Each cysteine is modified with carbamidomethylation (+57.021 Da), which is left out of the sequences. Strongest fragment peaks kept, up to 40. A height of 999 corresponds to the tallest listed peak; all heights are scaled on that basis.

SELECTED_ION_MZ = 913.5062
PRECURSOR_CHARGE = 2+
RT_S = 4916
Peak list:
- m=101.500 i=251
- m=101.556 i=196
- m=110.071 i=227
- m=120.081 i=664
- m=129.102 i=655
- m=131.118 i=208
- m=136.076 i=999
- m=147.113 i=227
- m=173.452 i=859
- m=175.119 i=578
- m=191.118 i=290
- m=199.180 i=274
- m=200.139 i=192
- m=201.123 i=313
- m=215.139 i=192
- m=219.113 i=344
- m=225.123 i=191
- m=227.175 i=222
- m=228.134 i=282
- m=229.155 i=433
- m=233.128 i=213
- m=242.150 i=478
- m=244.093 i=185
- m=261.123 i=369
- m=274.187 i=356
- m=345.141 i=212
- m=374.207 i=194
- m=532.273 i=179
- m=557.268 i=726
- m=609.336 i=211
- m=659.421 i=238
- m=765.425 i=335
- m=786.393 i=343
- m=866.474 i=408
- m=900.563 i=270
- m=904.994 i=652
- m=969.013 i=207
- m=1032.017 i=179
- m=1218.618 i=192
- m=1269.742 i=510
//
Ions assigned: {"175.119": "y1", "274.187": "y2", "532.273": "y4", "557.268": "b5", "765.425": "b7-H2O", "904.994": "precursor-NH3^2", "1269.742": "y11"}
Peptide candidates: {"RDVADIILLGVEEEVR": "90%"}
Modifications: none
Molecular formula: C79H136N22O27
Share of listed intensity explained: 24%
Backbone bonds with an ion: 4 of 15
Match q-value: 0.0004

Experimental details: The study's record names Sulfurospirillum multivorans and Sulfurospirillum cavolei NBRC 109482. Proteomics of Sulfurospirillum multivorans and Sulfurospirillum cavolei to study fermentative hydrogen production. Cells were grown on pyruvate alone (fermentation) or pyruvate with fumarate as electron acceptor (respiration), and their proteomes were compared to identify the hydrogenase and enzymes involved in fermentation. Protease used: trypsin. Spectra from Orbitrap Fusion, fragmentation method HCD.